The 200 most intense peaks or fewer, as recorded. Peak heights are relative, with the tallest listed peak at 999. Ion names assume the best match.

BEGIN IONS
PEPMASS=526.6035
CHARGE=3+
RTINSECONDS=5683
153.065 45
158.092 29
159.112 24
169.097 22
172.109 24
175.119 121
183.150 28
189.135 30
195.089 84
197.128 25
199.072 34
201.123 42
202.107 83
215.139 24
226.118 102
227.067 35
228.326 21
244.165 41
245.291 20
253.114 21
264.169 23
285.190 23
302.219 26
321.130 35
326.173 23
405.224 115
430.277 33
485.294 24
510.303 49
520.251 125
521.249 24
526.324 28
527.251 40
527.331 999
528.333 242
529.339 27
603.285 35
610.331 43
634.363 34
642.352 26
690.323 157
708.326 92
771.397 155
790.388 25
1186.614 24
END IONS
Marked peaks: 189.135 y_1+ +R(me), 302.219 y_2+ +L, 430.277 y_3+ +Q, 264.169 y_4++ +P, 642.352 y_5+ +D, 771.397 y_6+ +E, 195.089 b_2+ +HG, 405.224 b_4+ +PL, 520.251 b_5+ +D, 708.326 b_7+ +TS, 172.109 y_1-NH3+, 285.190 y_2-NH3+, 510.303 y_4-NH3+, 603.285 b_6-H2O+, 690.323 b_7-H2O+, 226.118 internal PQ, 326.173 internal PLD, 521.249 b_5+ isotope
Top hit: HGPLDTSVEDPQLR(me) [0.85]
Modified residues: methylation on R14
Elemental formula: C67H108N20O24
Theoretical neutral mass: 1576.7845 Da
Error: +2.6 ppm
Matched intensity: 35%
Order not fixed by the main ion series: H1-G2, P3-L4, T6-S7

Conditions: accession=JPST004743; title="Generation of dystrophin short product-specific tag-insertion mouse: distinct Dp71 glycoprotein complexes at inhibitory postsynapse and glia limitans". The sample was sourced from Mus musculus. Anti-HA immunoprecipitation of Dp71 complexes from adult mouse brain tissue; LC-MS/MS on a Q Exactive. Protein digestion was performed with trypsin. Acquired on Q Exactive with HCD.